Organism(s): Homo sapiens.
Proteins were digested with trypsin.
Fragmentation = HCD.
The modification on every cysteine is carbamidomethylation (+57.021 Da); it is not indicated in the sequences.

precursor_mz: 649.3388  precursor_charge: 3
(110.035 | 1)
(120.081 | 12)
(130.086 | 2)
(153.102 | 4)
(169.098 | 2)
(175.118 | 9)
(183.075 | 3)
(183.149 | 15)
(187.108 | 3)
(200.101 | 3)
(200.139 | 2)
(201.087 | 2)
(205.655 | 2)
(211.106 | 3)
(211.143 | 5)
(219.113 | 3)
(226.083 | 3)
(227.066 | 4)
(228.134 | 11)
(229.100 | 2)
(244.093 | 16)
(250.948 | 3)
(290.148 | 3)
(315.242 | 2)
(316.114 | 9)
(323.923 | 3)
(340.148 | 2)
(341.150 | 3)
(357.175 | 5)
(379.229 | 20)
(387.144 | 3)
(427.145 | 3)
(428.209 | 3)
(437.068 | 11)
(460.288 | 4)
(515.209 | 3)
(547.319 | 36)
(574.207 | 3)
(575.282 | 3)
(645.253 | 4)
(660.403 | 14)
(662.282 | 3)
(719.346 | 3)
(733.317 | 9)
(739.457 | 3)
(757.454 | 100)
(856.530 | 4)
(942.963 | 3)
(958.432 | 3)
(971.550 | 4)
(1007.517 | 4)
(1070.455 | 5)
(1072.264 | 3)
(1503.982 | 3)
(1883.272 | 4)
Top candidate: AQDEAFALQDVPLSSVVR via the M+1 peak
Certainty: 90%
Monoisotopic mass: 1943.9953 Da
Share of listed intensity explained: 75%
Bond coverage: 11 of 17
Organism: Homo sapiens
Measured neutral mass: 1944.995 Da (M+1 peak)
Ions assigned: y1 (175.12), y4 (460.29), y5 (547.32), y6 (660.40), y7 (757.45), y7++ (379.23), y8 (856.53), y9 (971.55), b2 (200.10), b5 (515.21), b6 (662.28), b7 (733.32), b2-NH3 (183.08), b4-NH3 (427.15), b6-NH3 (645.25), internal-SV-H2O (169.10), internal-PL-CO (183.15), internal-SV (187.11), internal-EA (201.09), internal-PL (211.14), internal-AF (219.11), internal-QD (244.09), internal-AFA (290.15), internal-DEA (316.11), internal-LQD (357.18), Imm-F (120.08)